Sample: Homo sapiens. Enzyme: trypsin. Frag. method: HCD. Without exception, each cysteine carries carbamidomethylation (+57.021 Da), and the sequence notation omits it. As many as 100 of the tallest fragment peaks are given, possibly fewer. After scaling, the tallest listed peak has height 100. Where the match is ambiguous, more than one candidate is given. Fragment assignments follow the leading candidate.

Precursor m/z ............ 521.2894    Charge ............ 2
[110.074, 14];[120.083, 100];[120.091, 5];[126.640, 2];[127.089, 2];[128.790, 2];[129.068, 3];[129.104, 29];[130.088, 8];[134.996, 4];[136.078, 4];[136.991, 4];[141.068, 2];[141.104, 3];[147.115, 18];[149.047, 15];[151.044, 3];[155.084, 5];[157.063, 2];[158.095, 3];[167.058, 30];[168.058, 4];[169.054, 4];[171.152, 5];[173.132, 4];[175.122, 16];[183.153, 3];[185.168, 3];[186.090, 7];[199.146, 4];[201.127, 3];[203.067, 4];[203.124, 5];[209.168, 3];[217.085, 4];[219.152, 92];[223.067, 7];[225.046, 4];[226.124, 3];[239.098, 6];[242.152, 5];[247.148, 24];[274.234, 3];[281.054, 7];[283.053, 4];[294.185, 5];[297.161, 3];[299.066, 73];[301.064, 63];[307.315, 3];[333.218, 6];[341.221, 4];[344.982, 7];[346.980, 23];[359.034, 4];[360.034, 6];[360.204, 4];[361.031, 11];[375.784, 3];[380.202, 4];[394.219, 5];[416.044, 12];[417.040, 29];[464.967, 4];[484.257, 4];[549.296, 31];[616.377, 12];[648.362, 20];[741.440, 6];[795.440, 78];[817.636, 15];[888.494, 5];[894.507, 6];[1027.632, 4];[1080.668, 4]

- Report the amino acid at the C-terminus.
  That is lysine (K).

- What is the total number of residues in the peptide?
  Peptide length = 9 residues.

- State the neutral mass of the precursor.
  1040.564 Da, from (m/z − 1.00728) × 2.

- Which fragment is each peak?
  imm(F) 120.083 | a2 219.152 | y7 795.440 | y5 549.296 | y1-18 129.104 | b2 247.148 | y6 648.362 | y1 147.115 | y1-17 130.088 | y3 333.218 | y8 894.507 | b3 394.219 | int(SE) 217.085

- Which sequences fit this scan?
  FVFVSESVK [99%]

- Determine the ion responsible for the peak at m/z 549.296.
  That's y5 at m/z 549.296, in other words the last 5 residues (SESVK), charge 1+.

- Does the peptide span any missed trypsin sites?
  No, none.

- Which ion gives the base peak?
  m/z: 120.083 | Ion: imm(F) | Description: the immonium ion of phenylalanine

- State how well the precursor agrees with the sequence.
  Theoretical m/z 521.2844; mass error +9.6 ppm.